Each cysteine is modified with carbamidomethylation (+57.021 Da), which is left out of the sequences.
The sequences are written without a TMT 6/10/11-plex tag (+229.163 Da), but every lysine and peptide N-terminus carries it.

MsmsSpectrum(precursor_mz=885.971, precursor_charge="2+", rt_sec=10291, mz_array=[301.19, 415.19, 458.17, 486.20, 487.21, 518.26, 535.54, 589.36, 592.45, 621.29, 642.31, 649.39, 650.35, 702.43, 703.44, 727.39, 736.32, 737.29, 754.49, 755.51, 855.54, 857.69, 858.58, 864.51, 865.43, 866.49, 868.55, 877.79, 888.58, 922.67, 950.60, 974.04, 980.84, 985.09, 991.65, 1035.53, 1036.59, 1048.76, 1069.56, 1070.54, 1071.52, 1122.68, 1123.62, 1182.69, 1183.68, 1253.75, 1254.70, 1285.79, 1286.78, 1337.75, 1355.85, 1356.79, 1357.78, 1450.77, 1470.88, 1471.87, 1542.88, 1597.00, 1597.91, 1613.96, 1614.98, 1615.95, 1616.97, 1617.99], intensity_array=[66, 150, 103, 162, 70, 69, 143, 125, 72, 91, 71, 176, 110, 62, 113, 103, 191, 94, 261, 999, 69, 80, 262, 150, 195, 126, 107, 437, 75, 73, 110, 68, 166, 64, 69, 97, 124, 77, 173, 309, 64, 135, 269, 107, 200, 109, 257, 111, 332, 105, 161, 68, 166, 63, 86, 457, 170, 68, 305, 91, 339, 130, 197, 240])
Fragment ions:
* 518.26 = y4
* 589.36 = y5
* 702.43 = y6
* 888.58 = y7
* 1035.53 = y8
* 1122.68 = y9
* 301.19 = b1
* 415.19 = b2
* 486.20 = b3
* 649.39 = b4
* 736.32 = b5
* 1069.56 = b7
* 1182.69 = b8
* 1253.75 = b9
* 865.43 = b6-H2O
* 1450.77 = b11-NH3
* 458.17 = a3
* 621.29 = a4
* 855.54 = a6
* 877.79 = prec-NH3 2+
* 487.21 = b3 13C
* 737.29 = b5 13C
* 866.49 = b6-H2O 13C
Interpretation: ANAYSFWLATIER
Certainty: 0.99
Could also be: none found
Mods: only the fixed ones | Chemical formula: C80[13C]4H124N19[15N]O22 | Cleavages seen: 9 of 12

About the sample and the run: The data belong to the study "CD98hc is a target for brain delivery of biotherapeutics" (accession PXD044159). The sample was obtained from Homo sapiens. The proteins had been digested by trypsin. Instrument: Orbitrap Fusion (fragmentation by CID). Fragment m/z values are accurate only to about 0.5.